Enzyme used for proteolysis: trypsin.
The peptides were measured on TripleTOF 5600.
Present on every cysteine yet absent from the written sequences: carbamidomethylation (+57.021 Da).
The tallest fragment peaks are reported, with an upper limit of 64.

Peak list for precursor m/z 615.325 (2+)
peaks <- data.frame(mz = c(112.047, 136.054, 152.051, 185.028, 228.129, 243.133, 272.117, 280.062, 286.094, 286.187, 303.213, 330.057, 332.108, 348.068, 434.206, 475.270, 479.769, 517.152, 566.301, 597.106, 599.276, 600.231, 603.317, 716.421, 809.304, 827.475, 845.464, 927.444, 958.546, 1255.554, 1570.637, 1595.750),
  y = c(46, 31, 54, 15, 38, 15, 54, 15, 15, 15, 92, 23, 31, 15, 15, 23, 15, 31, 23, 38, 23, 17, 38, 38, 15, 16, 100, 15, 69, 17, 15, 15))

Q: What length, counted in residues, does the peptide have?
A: It contains 11 residues.

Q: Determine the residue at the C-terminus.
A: Arginine, symbol R.

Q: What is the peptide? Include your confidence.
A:
1) DGVIEIQGDKR, 0.90

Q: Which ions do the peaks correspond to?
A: 845.464 (y(7)); 303.213 (y(2)); 958.546 (y(8)); 603.317 (y(5)); 475.270 (y(4)); 286.187 (y(2)-NH3); 479.769 (y(8)++); 927.444 (b(9))

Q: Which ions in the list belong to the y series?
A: y2, y4, y5, y7 and y8.

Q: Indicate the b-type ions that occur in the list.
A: b9.

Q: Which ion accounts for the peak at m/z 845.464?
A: It is y(7) at m/z 845.464: the last 7 residues (EIQGDKR), charge 1+.